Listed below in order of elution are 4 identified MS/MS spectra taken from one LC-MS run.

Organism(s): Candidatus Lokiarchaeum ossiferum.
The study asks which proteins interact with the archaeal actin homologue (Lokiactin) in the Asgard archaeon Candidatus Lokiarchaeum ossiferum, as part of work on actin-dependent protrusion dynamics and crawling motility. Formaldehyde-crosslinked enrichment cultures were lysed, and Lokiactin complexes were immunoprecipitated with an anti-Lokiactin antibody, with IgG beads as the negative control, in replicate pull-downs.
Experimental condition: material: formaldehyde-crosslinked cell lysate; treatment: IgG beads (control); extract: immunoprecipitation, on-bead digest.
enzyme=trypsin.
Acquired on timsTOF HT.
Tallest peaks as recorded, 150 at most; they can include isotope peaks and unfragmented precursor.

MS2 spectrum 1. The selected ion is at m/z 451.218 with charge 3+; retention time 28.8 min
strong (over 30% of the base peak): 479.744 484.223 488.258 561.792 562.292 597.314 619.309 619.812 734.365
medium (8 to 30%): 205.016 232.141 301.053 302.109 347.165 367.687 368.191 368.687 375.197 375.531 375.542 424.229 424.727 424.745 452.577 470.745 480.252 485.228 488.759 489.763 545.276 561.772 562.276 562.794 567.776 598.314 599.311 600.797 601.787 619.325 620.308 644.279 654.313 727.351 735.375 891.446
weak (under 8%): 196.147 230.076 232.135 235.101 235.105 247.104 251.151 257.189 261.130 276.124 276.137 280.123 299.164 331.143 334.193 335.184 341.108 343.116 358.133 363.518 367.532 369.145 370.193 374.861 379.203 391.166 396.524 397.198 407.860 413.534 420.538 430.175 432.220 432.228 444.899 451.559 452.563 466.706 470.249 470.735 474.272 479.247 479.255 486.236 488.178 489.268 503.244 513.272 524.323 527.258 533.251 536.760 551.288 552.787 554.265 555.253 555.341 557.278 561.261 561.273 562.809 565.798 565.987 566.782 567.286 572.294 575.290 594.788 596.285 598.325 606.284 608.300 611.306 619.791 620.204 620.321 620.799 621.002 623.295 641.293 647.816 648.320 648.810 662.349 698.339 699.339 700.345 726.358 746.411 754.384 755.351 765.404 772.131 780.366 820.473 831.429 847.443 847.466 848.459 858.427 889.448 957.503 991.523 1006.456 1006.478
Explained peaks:
  232.141 y2 +GR
  347.165 y3 +D
  484.223 y4 +H
  597.314 y5 +L
  299.164 y5^2
  734.365 y6 +H
  367.687 y6^2
  847.443 y7 +L
  424.229 y7^2
  488.258 y8^2 +Q
  561.792 y9^2 +F
  374.861 y9^3
  619.309 y10^2 +D
  647.816 y11^2 +G
  230.076 b3 +GGD
  755.351 b7
  503.244 b9^2 +LH
  957.503 y8-H2O
  479.255 y8-H2O^2
  479.744 y8-NH3^2
  552.787 y9-H2O^2
  488.178 b5-NH3
  727.351 a7
  251.151 int LH
  368.191 y6^2 iso1
  375.197 y9^3 iso1
  424.727 y7^2 iso1
  485.228 y4 iso1
  486.236 y4 iso2
  488.759 y8^2 iso1
  562.292 y9^2 iso1
  562.794 y9^2 iso2
  598.314 y5 iso1
  619.812 y10^2 iso1
  648.320 y11^2 iso1
  735.375 y6 iso1
Shortlist:
* GGDFQLHLHDGR, probability 99%
Mods: none | Bonds covered: 10 of 11 | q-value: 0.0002 | Species: Candidatus Lokiarchaeum

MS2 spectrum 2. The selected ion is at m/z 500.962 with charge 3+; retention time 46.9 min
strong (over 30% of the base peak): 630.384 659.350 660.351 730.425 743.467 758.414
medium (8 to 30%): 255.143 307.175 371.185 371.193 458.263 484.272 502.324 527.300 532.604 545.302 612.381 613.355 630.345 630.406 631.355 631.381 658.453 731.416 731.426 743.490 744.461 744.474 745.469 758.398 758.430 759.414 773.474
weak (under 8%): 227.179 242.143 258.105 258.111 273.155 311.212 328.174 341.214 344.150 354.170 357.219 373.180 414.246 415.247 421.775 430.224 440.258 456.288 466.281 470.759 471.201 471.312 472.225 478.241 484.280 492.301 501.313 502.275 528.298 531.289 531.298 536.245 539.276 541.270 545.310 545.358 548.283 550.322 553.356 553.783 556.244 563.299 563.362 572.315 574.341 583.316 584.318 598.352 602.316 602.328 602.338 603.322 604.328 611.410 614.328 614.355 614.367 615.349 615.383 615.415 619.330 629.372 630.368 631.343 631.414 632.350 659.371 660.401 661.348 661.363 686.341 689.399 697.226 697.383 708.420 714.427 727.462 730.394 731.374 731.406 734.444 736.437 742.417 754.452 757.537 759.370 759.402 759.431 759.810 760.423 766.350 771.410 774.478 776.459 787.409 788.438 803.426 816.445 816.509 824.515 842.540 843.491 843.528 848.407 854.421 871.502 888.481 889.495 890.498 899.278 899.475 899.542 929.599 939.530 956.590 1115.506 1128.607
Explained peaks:
  630.384 y5
  743.467 y6 +I
  842.540 y7 +V
  421.775 y7^2
  899.542 y8 +G
  956.590 y9 +G
  357.219 b3 +RIS
  545.302 b5 +TS
  273.155 b5^2
  602.328 b6 +G
  659.350 b7 +G
  758.414 b8 +V
  871.502 b9 +I
  1128.607 b11 +QE
  612.381 y5-H2O
  613.355 y5-NH3
  824.515 y7-H2O
  440.258 b4-H2O
  527.300 b5-H2O
  584.318 b6-H2O
  371.193 b8-NH3^2
  631.355 a7
  730.425 a8
  258.111 int QE
  484.280 int IQEL
  528.298 b5-H2O iso1
  614.355 y5-NH3 iso1
  660.351 b7 iso1
  744.474 y6 iso1
Shortlist:
* RISTSGGVIQELLK, probability 90%
Mods: none | Bonds covered: 7 of 13 | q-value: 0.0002 | Species: Candidatus Lokiarchaeum

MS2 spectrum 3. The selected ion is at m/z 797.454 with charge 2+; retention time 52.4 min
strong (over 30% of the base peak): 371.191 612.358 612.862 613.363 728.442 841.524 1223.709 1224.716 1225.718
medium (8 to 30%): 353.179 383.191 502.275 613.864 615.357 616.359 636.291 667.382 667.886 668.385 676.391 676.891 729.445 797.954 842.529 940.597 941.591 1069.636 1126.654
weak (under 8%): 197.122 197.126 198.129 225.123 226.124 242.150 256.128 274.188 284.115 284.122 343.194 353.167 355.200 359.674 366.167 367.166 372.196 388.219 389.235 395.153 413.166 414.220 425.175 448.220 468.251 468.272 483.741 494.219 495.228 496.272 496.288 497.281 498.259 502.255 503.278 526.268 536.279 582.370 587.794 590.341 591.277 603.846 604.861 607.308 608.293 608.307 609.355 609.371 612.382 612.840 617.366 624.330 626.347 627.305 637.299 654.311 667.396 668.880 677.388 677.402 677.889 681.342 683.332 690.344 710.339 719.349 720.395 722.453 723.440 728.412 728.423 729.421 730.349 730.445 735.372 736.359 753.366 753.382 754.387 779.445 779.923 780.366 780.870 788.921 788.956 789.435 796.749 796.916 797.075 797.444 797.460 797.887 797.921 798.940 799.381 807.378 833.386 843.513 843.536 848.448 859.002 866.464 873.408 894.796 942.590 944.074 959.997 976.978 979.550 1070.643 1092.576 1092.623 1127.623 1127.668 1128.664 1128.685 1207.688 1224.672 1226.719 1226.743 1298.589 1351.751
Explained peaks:
  274.188 y2 +VR
  502.275 y4 +NN
  615.357 y5 +L
  728.442 y6 +L
  841.524 y7 +L
  940.597 y8 +V
  1069.636 y9 +E
  1126.654 y10 +G
  1223.709 y11 +P
  612.358 y11^2
  1351.751 y12 +Q
  676.391 y12^2
  371.191 b3 +ELQ
  468.251 b4 +P
  654.311 b6 +GE
  753.382 b7 +V
  866.464 b8 +L
  979.550 b9 +L
  1092.623 b10 +L
  603.846 y11-NH3^2
  667.382 y12-H2O^2
  225.123 b2-H2O
  353.179 b3-H2O
  636.291 b6-H2O
  735.372 b7-H2O
  736.359 b7-NH3
  848.448 b8-H2O
  343.194 a3
  242.150 int LQ
  284.122 int PGE
  383.191 int PGEV
  372.196 b3 iso1
  503.278 y4 iso1
  612.862 y11^2 iso1
  613.363 y11^2 iso2
  613.864 y11^2 iso3
  616.359 y5 iso1
  617.366 y5 iso2
  637.299 b6-H2O iso1
  667.886 y12-H2O^2 iso1
  668.385 y12-H2O^2 iso2
  676.891 y12^2 iso1
  677.388 y12^2 iso2
  677.889 y12^2 iso3
  729.445 y6 iso1
  730.445 y6 iso2
  754.387 b7 iso1
  842.529 y7 iso1
  843.536 y7 iso2
  1070.643 y9 iso1
  1224.716 y11 iso1
  1225.718 y11 iso2
  1226.719 y11 iso3
Shortlist:
* ELQPGEVLLLNNVR, probability 99%
Mods: none | Bonds covered: 10 of 13 | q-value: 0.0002 | Species: Candidatus Lokiarchaeum

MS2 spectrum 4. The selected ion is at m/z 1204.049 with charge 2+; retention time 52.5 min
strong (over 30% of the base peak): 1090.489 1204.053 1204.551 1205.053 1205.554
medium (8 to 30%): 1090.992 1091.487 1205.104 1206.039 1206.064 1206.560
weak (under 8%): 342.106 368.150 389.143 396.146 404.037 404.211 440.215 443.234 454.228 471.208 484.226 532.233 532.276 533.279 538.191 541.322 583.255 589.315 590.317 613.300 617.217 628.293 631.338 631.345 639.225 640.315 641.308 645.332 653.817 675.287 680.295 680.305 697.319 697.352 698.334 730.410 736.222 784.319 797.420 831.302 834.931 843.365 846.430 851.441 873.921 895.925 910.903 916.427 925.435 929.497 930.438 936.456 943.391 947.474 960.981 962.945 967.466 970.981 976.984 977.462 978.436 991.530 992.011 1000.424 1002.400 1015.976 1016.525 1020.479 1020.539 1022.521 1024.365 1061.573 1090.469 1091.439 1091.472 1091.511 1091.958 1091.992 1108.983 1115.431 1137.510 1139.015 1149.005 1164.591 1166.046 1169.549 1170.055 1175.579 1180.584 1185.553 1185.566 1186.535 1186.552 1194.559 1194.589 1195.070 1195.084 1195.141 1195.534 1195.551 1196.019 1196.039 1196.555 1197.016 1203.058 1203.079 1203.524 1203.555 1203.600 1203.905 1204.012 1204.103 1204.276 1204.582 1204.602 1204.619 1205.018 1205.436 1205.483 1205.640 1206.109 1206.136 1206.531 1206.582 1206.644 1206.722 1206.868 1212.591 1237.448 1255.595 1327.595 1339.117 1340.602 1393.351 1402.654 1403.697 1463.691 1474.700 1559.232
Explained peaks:
  404.211 y3 +EQK
  532.276 y4 +Q
  631.338 y5 +V
  929.497 y8 +NAL
  1016.525 y9 +S
  1090.489 y19^2
  454.228 b4
  640.315 b5 +W
  697.319 b6 +G
  943.391 b8 +MD
  1000.424 b9 +G
  1115.431 b10 +D
  680.305 b6-NH3
  1195.534 precursor-NH3^2
  533.279 y4 iso1
  1090.992 y19^2 iso1
  1091.487 y19^2 iso2
  1091.992 y19^2 iso3
  1196.039 precursor-NH3^2 iso1
Shortlist:
* LNPEWGMDGDEFSNALVQEQK, probability 99%
Mods: none | Bonds covered: 12 of 20 | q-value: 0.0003 | Species: Candidatus Lokiarchaeum